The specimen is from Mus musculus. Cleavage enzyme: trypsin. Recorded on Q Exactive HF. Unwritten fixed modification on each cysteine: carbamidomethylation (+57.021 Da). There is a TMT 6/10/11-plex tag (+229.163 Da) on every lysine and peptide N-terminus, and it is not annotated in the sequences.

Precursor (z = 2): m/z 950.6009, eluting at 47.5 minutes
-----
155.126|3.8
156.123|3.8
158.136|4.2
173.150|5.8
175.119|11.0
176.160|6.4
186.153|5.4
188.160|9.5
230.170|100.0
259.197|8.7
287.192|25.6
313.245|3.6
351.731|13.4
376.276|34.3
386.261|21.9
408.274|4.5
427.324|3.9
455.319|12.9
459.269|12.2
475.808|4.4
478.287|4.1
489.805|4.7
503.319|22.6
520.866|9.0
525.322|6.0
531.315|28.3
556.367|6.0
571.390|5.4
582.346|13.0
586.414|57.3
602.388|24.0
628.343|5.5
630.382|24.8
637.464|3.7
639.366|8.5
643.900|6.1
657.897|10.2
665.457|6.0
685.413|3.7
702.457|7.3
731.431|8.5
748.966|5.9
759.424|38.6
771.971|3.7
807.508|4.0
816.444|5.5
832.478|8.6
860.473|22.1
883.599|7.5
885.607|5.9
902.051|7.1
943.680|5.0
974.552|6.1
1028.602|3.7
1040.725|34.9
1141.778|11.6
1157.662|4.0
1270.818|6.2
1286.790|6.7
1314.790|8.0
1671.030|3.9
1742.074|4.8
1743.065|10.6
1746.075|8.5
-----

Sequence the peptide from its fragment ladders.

The precursor at m/z 950.6009 with charge 2+ has a neutral mass of 1899.187 Da.

y ladder (C-terminus first), start = water + proton (19.018):
y1 376.276: +357.258 = K(+229.16)
y3 586.414: +210.138 = a mass that would fit L/I + P
y4 943.680: +357.266 = K(+229.16)
y5 1040.725: +97.045 = P
y6 1141.778: +101.053 = T
y7 1270.818: +129.040 = E
Subtract the last y ion from the whole peptide (MH+): 629.38 = a gap that this step does not resolve

b ladder from the N-terminus, baseline proton = 1.007:
b1 287.192: +286.185 = G with the terminal +229.16
b3 531.315: +244.123 = a mass that would fit F + P, or L/I + M
b4 630.382: +99.067 = V
b5 759.424: +129.042 = E
b6 860.473: +101.049 = T
b8 1314.790: +454.317 = a mass that would fit K(+229.16) + P
How far from the last b ion to MH+ minus water? 567.39 = a gap that this step does not resolve

That gives G[244.123]VETPK[210.138]K; these steps do not settle the rest.

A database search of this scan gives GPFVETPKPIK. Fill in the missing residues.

Gap 244.123 -> PF (244.121)
Gap 210.138 -> PI (210.137)
Whole peptide: calculated 1899.180 Da, measured 1899.187.

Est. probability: 99%
Fragment matches:
* 230.170 = tag ion
* 259.197 = a1
* 287.192 = b1
* 376.276 = y1
* 427.324 = PK-CO internal
* 455.319 = PK internal
* 503.319 = a3
* 520.866 = y5^2
* 531.315 = b3
* 556.367 = TPK internal
* 571.390 = y6^2
* 586.414 = y3
* 602.388 = a4
* 630.382 = b4
* 657.897 = b8^2
* 665.457 = PKPI internal
* 685.413 = ETPK internal
* 731.431 = a5
* 759.424 = b5
* 807.508 = y10^2
* 832.478 = a6
* 860.473 = b6
* 943.680 = y4
* 1040.725 = y5
* 1141.778 = y6
* 1270.818 = y7
* 1286.790 = a8
* 1314.790 = b8